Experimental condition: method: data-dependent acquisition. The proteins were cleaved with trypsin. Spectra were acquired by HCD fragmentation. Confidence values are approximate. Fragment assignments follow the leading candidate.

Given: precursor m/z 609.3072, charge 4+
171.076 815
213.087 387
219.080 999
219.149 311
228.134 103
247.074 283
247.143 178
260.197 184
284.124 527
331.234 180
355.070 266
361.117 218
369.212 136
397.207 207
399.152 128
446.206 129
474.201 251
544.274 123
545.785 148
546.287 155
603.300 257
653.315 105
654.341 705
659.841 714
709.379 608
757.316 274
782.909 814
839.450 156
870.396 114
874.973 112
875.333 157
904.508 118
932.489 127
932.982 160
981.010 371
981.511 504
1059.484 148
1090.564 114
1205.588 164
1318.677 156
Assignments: y(2) = 260.197 | y(3) = 331.234 | y(7) = 904.508 | y(9) = 1090.564 | y(9)^2+ = 545.785 | y(10) = 1205.588 | y(10)^2+ = 603.300 | y(11) = 1318.677 | y(11)^2+ = 659.841 | y(12)^2+ = 709.379 | y(13)^2+ = 782.909 | y(14)^2+ = 839.450 | y(15)^2+ = 874.973 | y(16)^2+ = 932.489 | y(17)^2+ = 981.010 | y(17)^3+ = 654.341 | b(2) = 247.074 | b(4) = 361.117 | b(5) = 474.201 | b(8) = 757.316 | b(9) = 870.396 | a(2) = 219.080 | a(5) = 446.206 | internal PD = 213.087 | internal FV-CO = 219.149 | internal GGL = 228.134 | internal FV = 247.143 | internal PDA = 284.124 | internal LPDA = 397.207 | internal PDALF = 544.274 | y(9)^2+ isotope = 546.287 | y(16)^2+ isotope = 932.982 | y(17)^2+ isotope = 981.511
Interpretation: DMGGLPDALFVIDADHEH(+57.02)IAIK
Certainty: 30%
Next best: DMGGLPDALFVIDADH(+57.02)EHIAIK (30%); DMGGLPDALFVIDADHE(+57.02)HIAIK (10%)
Observed mass: 2433.200 Da